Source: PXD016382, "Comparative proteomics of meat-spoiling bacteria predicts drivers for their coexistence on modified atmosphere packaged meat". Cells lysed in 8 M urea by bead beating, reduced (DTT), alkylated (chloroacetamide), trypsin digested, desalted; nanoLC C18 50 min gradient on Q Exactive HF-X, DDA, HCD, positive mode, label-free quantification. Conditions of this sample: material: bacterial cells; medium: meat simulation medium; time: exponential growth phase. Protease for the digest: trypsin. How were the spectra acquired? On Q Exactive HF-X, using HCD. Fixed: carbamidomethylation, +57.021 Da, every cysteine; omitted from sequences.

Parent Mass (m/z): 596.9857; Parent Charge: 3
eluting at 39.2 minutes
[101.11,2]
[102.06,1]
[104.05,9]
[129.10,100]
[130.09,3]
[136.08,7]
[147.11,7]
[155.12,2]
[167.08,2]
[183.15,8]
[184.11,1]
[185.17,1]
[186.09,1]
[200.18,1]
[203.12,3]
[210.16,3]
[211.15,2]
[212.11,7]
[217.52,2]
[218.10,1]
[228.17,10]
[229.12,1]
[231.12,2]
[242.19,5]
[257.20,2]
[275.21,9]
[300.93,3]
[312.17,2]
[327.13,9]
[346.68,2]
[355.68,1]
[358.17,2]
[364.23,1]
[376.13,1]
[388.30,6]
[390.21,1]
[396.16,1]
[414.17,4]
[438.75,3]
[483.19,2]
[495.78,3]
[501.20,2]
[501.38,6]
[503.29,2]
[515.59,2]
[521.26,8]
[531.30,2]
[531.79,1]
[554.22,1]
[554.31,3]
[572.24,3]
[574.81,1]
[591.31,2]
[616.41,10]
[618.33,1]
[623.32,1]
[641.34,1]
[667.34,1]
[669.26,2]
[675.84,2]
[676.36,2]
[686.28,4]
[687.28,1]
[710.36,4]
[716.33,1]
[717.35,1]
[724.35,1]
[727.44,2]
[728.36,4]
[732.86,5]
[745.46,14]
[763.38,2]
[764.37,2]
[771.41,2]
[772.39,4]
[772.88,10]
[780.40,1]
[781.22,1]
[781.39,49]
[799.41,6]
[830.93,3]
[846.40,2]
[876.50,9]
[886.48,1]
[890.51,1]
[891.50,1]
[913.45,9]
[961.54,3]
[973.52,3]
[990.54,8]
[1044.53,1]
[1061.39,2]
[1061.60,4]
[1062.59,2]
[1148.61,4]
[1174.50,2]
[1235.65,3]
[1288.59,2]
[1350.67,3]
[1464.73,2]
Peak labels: 147.11 [y1 +K], 275.21 [y2 +K], 388.30 [y3 +L], 501.38 [y4 +I], 616.41 [y5 +D], 745.46 [y6 +E], 876.50 [y7 +M], 438.75 [y7²⁺], 990.54 [y8 +N], 495.78 [y8²⁺], 531.30 [y9²⁺ +A], 1148.61 [y10 +S], 574.81 [y10²⁺], 1235.65 [y11 +S], 618.33 [y11²⁺], 1350.67 [y12 +D], 675.84 [y12²⁺], 1464.73 [y13 +N], 732.86 [y13²⁺], 781.39 [y14²⁺ +P], 521.26 [y14³⁺], 830.93 [y15²⁺ +V], 228.17 [b2 +KV], 554.31 [b5 +PND], 641.34 [b6 +S], 728.36 [b7 +S], 799.41 [b8 +A], 913.45 [b9 +N], 129.10 [y1-H2O], 130.09 [y1-NH3], 257.20 [y2-H2O], 727.44 [y6-H2O], 364.23 [y6-H2O²⁺], 973.52 [y8-NH3], 724.35 [y13-NH3²⁺], 772.39 [y14-H2O²⁺], 772.88 [y14-NH3²⁺], 210.16 [b2-H2O], 211.15 [b2-NH3], 312.17 [b6-H2O²⁺], 710.36 [b7-H2O], 355.68 [b7-H2O²⁺], 101.11 [a1], 200.18 [a2], 771.41 [a8], 591.31 [precursor-NH3³⁺], 184.11 [int PN-CO], 186.09 [int AN], 212.11 [int PN], 229.12 [int DI], 242.19 [int LK], 327.13 [int PND], 358.17 [int EDI], 414.17 [int PNDS], 501.20 [int PNDSS], 572.24 [int PNDSSA], 102.06 [imm. E], 104.05 [imm. M]
Top candidate: KVPNDSSANMEDILKK
Confidence: 99%
Formula: C75H129N21O27S
Theoretical neutral mass: 1787.9087 Da
Observed mass: 1787.935 Da
Order not shown by the fragments: none